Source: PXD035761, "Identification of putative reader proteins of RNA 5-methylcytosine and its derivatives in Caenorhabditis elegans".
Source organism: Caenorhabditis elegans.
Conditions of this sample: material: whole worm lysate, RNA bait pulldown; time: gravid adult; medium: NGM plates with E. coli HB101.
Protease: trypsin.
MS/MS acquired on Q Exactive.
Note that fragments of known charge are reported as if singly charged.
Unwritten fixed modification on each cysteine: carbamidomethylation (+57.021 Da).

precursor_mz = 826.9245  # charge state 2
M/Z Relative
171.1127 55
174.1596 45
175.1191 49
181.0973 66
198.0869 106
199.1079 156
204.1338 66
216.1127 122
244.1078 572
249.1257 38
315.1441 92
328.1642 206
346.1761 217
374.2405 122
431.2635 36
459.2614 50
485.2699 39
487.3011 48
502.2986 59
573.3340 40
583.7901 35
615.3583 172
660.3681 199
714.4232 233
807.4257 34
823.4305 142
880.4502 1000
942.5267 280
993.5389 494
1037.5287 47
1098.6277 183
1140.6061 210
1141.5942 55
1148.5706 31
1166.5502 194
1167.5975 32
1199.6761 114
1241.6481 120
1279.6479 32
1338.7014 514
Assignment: GWAPTFIGYSAQGLGK
How sure: high, 99%
Alternative assignments: none in contention
Formula: C78H113N19O21 | Calculated monoisotopic mass: 1651.8358 Da | Precursor mass error: -0.8 ppm | Backbone bonds with an ion: 12 of 15 | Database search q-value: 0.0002 | Measured neutral mass: 1651.834 Da | Residues the ladder does not order: G1-W2, G13-L14, G15-K16
Labelled peaks:
  204.13 y2 +GK
  374.24 y4 +GL
  502.30 y5 +Q
  573.33 y6 +A
  660.37 y7 +S
  823.43 y8 +Y
  880.45 y9 +G
  993.54 y10 +I
  1140.61 y11 +F
  1241.65 y12 +T
  1338.70 y13 +P
  244.11 b2 +GW
  315.14 b3 +A
  485.27 y5-NH3
  216.11 a2
  171.11 int. IG
  181.10 int. PT-H2O
  199.11 int. PT
  328.16 int. PTF-H2O
  346.18 int. PTF
  459.26 int. PTFI